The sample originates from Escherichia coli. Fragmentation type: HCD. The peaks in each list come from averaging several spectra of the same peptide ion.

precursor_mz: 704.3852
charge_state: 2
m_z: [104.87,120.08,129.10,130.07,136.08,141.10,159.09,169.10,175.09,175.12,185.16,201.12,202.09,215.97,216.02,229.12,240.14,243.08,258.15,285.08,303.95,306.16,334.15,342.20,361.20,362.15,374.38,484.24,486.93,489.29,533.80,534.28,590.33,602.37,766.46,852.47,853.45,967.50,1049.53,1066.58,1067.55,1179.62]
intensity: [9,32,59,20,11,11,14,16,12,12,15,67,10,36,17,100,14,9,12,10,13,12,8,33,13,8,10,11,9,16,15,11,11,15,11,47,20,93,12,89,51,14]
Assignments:
175.12,y1
361.20,y2
489.29,y3
602.37,y4
852.47,y6
967.50,y7
484.24,y7^2
1066.58,y8
533.80,y8^2
1179.62,y9
590.33,y9^2
229.12,b2
342.20,b3
1049.53,y8-NH3
201.12,a2
136.08,immonium Y
159.09,immonium W
Candidate: DLIVDSYIKWR
Est. probability: 0.99
Modifications: none
Formula: C66H102N16O18
Theoretical neutral mass: 1406.7558 Da
Bonds covered: 8 of 10
Source protein: Modulator of FtsH protease HflC (hflC, P0ABC3)
Location: 86-96
Protein's organism: Escherichia coli
Order taken from the database: D1-L2, S6-Y7